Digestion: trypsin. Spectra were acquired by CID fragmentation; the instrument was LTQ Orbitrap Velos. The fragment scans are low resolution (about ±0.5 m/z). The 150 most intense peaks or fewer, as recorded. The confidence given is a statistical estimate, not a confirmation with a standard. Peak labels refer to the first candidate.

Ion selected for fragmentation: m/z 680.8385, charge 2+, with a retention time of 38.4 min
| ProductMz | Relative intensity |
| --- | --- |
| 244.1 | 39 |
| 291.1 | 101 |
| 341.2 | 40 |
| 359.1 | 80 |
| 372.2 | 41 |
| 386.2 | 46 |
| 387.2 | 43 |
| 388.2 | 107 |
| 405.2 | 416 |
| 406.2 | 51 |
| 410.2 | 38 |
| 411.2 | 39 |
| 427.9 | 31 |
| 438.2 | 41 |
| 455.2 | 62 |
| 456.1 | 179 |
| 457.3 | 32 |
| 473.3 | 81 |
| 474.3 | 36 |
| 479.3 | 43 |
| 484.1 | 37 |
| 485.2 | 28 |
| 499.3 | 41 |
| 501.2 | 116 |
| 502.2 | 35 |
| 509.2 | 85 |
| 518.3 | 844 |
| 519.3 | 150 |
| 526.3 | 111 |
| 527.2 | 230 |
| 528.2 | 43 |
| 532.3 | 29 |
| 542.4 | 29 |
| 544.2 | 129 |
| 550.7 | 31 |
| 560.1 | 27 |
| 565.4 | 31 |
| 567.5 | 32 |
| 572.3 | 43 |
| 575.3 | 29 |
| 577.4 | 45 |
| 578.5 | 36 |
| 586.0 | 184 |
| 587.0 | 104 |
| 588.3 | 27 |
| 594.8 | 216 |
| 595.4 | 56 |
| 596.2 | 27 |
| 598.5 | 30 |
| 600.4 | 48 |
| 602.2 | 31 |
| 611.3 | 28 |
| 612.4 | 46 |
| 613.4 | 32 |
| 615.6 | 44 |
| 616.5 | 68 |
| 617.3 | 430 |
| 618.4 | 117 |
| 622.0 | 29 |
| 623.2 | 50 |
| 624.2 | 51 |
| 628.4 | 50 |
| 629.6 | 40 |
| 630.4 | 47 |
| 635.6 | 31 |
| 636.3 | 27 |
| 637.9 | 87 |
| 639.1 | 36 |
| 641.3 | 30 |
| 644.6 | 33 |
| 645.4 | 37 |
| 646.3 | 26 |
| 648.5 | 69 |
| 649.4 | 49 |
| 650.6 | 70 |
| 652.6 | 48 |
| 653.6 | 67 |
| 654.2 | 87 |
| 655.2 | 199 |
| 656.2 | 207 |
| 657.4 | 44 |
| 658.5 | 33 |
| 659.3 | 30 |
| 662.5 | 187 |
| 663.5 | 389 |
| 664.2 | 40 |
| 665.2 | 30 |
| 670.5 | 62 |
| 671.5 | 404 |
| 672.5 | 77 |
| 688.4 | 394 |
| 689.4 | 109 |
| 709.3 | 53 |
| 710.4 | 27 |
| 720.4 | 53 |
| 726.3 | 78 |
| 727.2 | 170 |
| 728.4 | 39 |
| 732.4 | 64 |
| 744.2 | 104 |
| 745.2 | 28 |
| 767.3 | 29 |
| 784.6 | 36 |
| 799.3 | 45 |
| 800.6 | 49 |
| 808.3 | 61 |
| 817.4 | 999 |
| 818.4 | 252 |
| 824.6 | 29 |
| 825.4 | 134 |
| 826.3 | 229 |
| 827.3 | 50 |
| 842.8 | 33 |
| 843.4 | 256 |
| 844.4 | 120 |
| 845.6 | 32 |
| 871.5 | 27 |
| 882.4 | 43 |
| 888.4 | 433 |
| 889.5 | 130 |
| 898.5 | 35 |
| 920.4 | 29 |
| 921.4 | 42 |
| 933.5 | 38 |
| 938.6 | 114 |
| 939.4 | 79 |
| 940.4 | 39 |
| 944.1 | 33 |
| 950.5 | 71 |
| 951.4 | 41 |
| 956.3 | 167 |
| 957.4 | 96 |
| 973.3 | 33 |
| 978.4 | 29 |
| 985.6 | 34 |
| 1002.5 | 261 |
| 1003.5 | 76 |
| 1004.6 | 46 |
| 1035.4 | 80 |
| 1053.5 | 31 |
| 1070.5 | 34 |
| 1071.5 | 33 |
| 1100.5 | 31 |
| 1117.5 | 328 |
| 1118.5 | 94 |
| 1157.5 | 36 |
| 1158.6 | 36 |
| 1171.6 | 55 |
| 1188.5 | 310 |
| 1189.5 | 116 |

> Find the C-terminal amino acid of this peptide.
It is lysine (K).

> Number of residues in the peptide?
A total of 14 residues.

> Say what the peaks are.
y3+ = 291.1 | y4+ = 405.2 | y5+ = 518.3 | y6+ = 617.3 | y7+ = 688.4 | y8+ = 817.4 | y9+ = 888.4 | y10+ = 1002.5 | y11+ = 1117.5 | y12+ = 1188.5 | y12++ = 594.8 | b3+ = 244.1 | b4+ = 359.1 | b5+ = 473.3 | b6+ = 544.2 | b8+ = 744.2 | b9+ = 843.4 | b10+ = 956.3 | b11+ = 1070.5 | b12+ = 1157.5 | y4-NH3+ = 388.2 | y5-NH3+ = 501.2 | y6-NH3+ = 600.4 | y9-NH3+ = 871.5 | y11-NH3+ = 1100.5 | b4-H2O+ = 341.2 | b5-H2O+ = 455.2 | b5-NH3+ = 456.1 | b6-H2O+ = 526.3 | b6-NH3+ = 527.2 | b7-H2O+ = 655.2 | b7-NH3+ = 656.2 | b8-H2O+ = 726.3 | b8-NH3+ = 727.2 | b9-H2O+ = 825.4 | b9-NH3+ = 826.3 | b11-NH3+ = 1053.5 | parent-H2O++ = 671.5 | y4+ 13C = 406.2 | b5-NH3+ 13C = 457.3 | y5-NH3+ 13C = 502.2 | y5+ 13C = 519.3 | b6-NH3+ 13C = 528.2 | y6+ 13C = 618.4 | b7-NH3+ 13C = 657.4 | y7+ 13C = 689.4 | b8-NH3+ 13C = 728.4 | b8+ 13C = 745.2 | y8+ 13C = 818.4 | b9-NH3+ 13C = 827.3 | b9+ 13C = 844.4 | y9+ 13C = 889.5 | b10+ 13C = 957.4 | y10+ 13C = 1003.5 | y11+ 13C = 1118.5 | y12+ 13C = 1189.5

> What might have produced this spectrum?
TAADNAEAVINSGK - 99%

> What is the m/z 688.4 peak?
At m/z 688.4 the ion is y7+, which denotes the last 7 residues (AVINSGK), charge 1+.